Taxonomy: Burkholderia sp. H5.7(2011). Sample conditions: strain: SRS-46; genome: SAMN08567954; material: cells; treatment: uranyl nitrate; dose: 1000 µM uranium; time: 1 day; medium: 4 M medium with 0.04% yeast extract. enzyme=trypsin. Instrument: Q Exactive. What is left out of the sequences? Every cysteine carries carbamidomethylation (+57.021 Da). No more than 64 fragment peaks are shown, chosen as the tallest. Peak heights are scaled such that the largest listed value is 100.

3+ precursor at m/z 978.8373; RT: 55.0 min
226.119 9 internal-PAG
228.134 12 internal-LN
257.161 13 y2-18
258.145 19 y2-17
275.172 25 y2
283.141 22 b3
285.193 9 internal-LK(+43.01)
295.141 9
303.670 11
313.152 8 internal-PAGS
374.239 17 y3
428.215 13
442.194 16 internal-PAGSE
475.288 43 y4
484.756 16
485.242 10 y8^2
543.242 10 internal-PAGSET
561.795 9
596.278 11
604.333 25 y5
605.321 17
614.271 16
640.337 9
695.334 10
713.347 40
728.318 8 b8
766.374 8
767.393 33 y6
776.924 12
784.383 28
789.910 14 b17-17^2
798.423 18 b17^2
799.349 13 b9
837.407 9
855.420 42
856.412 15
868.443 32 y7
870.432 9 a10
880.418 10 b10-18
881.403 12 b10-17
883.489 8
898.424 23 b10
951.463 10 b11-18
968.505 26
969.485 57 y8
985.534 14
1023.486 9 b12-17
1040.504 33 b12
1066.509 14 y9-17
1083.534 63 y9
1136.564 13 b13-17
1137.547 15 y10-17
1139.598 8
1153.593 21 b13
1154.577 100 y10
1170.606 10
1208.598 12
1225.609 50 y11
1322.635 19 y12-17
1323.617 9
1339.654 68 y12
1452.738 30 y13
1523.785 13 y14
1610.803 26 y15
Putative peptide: NAPAGSETAVAALK(+43.01)SALNAANTTYETVQK, probability 0.90
Theoretical neutral mass: 2933.4730 Da | Error: +5.8 ppm | Matched intensity: 72% | Backbone bonds with an ion: 20 of 28 | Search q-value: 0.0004 | Neutral mass: 2933.490 Da